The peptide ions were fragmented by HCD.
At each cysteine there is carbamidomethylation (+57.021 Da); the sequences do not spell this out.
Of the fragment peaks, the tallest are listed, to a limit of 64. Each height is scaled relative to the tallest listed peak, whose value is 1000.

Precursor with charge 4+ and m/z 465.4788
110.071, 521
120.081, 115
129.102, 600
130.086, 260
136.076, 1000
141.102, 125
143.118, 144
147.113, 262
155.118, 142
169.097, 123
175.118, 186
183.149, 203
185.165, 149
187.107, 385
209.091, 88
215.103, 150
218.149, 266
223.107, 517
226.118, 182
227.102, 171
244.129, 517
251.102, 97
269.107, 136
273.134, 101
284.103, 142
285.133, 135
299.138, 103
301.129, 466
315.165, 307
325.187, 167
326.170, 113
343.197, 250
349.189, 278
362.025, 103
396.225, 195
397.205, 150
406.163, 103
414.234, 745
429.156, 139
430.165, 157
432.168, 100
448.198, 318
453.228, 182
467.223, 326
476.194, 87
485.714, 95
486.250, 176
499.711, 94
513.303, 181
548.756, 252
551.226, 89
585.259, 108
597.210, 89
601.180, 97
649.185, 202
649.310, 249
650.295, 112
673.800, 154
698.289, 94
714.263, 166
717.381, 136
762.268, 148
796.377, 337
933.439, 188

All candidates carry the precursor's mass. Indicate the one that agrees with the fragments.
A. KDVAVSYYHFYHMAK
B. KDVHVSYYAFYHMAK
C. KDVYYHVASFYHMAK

Candidate A.

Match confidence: very strong, 99%
Peak identities: 147.113 y1, 218.149 y2, 349.189 y3, 486.250 y4, 649.310 y5, 796.377 y6, 933.439 y7, 467.223 y7^2, 548.756 y8^2, 673.800 y10^2, 244.129 b2, 343.197 b3, 414.234 b4, 513.303 b5, 129.102 y1-18, 130.086 y1-17, 226.118 b2-18, 227.102 b2-17, 325.187 b3-18, 326.170 b3-17, 396.225 b4-18, 397.205 b4-17, 169.097 int. VS-18, 187.107 int. VS, 215.103 int. DV, 223.107 int. SY-28, 251.102 int. SY, 269.107 int. HM, 273.134 int. YH-28, 285.133 int. HF, 301.129 int. YH, 432.168 int. YHM, 448.198 int. YHF, 551.226 int. SYYH, 585.259 int. HFYH, 110.071 Imm-H, 120.081 Imm-F, 136.076 Imm-Y